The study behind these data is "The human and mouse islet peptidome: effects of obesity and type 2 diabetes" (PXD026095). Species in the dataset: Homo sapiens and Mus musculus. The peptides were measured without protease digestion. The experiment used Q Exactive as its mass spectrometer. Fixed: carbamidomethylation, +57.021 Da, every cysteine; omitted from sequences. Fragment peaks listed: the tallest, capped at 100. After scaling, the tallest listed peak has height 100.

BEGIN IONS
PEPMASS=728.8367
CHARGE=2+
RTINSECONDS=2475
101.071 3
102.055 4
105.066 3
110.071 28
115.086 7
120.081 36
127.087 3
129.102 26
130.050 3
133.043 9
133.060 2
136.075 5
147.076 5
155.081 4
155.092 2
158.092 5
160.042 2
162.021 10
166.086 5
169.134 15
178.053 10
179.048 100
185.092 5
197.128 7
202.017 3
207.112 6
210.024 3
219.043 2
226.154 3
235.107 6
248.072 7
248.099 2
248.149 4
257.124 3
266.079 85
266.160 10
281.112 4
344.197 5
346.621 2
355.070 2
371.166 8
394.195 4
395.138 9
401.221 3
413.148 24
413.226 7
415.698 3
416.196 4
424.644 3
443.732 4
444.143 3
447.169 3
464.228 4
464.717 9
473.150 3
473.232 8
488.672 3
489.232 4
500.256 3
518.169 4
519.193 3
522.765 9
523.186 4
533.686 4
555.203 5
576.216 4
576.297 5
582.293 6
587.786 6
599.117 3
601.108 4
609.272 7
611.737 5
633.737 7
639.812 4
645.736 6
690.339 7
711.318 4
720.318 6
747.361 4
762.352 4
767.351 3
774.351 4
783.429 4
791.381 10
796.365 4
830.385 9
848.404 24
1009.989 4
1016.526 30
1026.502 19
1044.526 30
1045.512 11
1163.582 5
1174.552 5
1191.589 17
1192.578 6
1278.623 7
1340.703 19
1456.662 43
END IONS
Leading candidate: HKFYNTGPVFSC
Certainty: firm
Lower-ranked matches: none close
Mods: only the fixed ones | Chemical formula: C67H93N17O18S | Calculated mass: 1455.6605 Da | Precursor mass error: -1.1 ppm | Explained intensity: 70% | Source protein: Urocortin-3 (Ucn3, Q924A4) | Location: 24-35
Peak identities:
H immonium	110.071
F immonium	120.081
internal-GP-CO	127.087
C(cam) immonium	133.043
Y immonium	136.075
internal-GP	155.081
internal-PV-CO	169.134
y1	179.048
internal-PV	197.128
internal-FS-CO	207.112
internal-FS	235.107
y2-H2O	248.072
b2-H2O	248.149
y2	266.079
b2	266.160
internal-PVF	344.197
y3-H2O	395.138
internal-GPVF	401.221
y3	413.148
b3	413.226
b7-H2O²⁺	415.698
b7-NH3²⁺	416.196
b8-H2O²⁺	464.228
b8-NH3²⁺	464.717
b8²⁺	473.232
b9²⁺	522.765
b4	576.297
b10-NH3²⁺	587.786
y5	609.272
b11²⁺	639.812
b5	690.339
p-NH3²⁺	720.318
b6-NH3	774.351
b6	791.381
b7-H2O	830.385
b7	848.404
a9	1016.526
b9-H2O	1026.502
b9	1044.526
b10-NH3	1174.552
b10	1191.589
b11	1278.623
p	1456.662